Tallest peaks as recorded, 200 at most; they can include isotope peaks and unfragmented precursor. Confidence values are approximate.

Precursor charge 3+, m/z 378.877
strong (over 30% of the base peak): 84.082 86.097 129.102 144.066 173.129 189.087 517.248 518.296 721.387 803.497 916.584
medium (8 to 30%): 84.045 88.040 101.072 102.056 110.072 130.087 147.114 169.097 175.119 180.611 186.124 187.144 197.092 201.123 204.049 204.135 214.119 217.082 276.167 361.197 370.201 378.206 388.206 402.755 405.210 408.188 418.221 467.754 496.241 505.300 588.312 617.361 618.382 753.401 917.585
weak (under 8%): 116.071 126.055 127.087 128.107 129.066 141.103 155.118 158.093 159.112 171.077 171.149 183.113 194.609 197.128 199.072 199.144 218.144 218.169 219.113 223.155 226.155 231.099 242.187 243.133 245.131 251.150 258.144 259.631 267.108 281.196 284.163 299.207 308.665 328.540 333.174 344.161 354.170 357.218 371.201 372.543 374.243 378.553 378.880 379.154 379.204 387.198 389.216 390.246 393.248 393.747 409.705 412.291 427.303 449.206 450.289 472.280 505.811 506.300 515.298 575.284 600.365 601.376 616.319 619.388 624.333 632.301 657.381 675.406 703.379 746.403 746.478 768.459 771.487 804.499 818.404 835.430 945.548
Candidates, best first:
  TVVNPKYEGK	secure
Chemical formula: C51H83N13O16
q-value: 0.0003
Taxon: Homo sapiens
Measured neutral mass: 1133.609 Da
Residues the ladder does not order: T1-V2
Peak annotations: 84.045 is immonium E-H2O | 84.082 is immonium K-NH3 | 102.056 is immonium E | 129.102 is y1-H2O | 130.087 is y1-NH3 | 147.114 is y1 | 173.129 is a2 | 183.113 is b2-H2O | 186.124 is y2-H2O | 201.123 is b2 | 204.135 is y2 | 333.174 is y3 | 361.197 is y6²⁺ | 378.880 is precursor³⁺ | 389.216 is internal PKY | 409.705 is y7-NH3²⁺ | 418.221 is y7²⁺ | 467.754 is y8²⁺ | 496.241 is y4 | 575.284 is internal PKYEG | 624.333 is y5 | 703.379 is y6-H2O | 721.387 is y6 | 818.404 is y7-NH3 | 835.430 is y7

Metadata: Taxonomy: Homo sapiens. Sample conditions: extract: MHC class I immunoprecipitated peptides. Keep in mind that nobody digested this sample with a protease before measuring it. Acquisition was done on orbitrap.